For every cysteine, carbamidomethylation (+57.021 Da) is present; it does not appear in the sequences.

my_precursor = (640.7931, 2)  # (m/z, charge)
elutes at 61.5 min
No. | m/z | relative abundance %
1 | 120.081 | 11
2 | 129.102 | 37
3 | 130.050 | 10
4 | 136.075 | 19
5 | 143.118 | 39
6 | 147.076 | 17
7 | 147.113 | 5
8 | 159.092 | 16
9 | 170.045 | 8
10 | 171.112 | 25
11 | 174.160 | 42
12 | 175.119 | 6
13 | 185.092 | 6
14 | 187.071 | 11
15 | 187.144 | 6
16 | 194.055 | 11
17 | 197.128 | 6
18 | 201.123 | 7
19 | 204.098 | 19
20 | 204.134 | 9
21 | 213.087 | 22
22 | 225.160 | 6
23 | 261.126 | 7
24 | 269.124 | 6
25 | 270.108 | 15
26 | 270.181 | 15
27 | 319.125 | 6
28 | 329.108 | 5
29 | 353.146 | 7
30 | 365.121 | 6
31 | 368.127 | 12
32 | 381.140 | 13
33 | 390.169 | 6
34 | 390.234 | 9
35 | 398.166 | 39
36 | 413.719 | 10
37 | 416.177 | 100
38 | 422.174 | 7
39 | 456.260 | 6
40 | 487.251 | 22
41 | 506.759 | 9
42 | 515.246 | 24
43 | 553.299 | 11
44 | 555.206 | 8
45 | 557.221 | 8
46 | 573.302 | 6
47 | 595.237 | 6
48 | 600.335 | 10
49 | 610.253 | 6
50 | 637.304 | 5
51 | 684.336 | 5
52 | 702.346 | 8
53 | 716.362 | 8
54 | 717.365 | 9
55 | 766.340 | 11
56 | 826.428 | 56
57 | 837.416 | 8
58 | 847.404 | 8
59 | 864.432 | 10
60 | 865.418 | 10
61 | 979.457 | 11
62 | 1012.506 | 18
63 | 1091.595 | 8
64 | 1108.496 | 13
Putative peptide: GVGYM[+15.9949]LEVPDGQ - 99%
PTMs: oxidation on M5 | Molecular formula: C55H85N13O20S | Calculated mass: 1279.5755 Da | Order taken from the database: G1-L6
Assignments:
129.102,a2
130.050,y1-17
136.075,Y immonium
147.076,y1
187.071,y2-17
204.098,y2
270.108,internal PDG
319.125,y3
368.127,internal GYM[+15.9949]
390.169,internal M[+15.9949]LE
398.166,y4-18
416.177,y4
515.246,y5
573.302,b6-64
637.304,b6
702.346,b7-64
766.340,b7
837.416,a8
847.404,b8-18
865.418,b8

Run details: The proteins had been digested by trypsin. Tandem mass spectra were obtained on Q Exactive HF.